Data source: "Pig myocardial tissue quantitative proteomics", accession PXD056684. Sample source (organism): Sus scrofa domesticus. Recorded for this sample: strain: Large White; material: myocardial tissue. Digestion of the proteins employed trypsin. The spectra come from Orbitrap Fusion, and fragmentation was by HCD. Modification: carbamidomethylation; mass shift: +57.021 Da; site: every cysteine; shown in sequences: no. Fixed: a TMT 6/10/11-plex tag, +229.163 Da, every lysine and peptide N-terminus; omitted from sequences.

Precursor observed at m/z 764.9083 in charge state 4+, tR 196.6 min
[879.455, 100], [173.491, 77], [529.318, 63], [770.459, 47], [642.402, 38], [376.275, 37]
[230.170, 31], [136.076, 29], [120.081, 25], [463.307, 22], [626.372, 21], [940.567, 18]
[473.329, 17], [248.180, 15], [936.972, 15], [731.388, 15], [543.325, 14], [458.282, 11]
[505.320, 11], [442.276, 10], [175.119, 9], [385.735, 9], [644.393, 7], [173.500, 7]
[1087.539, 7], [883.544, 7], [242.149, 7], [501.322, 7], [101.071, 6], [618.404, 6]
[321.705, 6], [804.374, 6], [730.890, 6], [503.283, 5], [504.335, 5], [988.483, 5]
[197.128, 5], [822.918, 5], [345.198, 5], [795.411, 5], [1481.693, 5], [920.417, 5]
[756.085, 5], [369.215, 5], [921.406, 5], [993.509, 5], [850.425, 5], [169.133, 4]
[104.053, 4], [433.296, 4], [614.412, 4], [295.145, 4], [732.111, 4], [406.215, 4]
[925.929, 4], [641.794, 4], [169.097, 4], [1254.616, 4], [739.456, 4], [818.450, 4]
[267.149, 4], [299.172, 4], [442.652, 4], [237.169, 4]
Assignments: 101.07 (immonium Q); 104.05 (immonium M); 169.10 (int(PA)); 169.13 (int(PV-CO)); 175.12 (y1); 197.13 (int(PV)); 230.17 (intact tag); 242.15 (int(IQ)); 299.17 (int(QLG)); 345.20 (b1); 369.22 (int(PVTA)); 458.28 (b2); 501.32 (a3); 529.32 (b3); 543.33 (y5); 614.41 (a4); 642.40 (b4); 730.89 (y11^2); 731.39 (y7); 770.46 (b5); 795.41 (y12^2); 879.46 (y14^2); 883.54 (b6); 936.97 (y15^2); 940.57 (b7); 988.48 (y9); 993.51 (y16^2); 1087.54 (y18^2)
Possible peptides:
1) DLAIQLGMLDPAEKDEQGMPVTAR (prob. 0.99)
PTMs: only the fixed ones
Chemical formula: C126[13C]8H224N32[15N]2O42S2
Theoretical neutral mass: 3055.6088 Da
Mass error: -1.5 ppm
Bond coverage: 16 of 23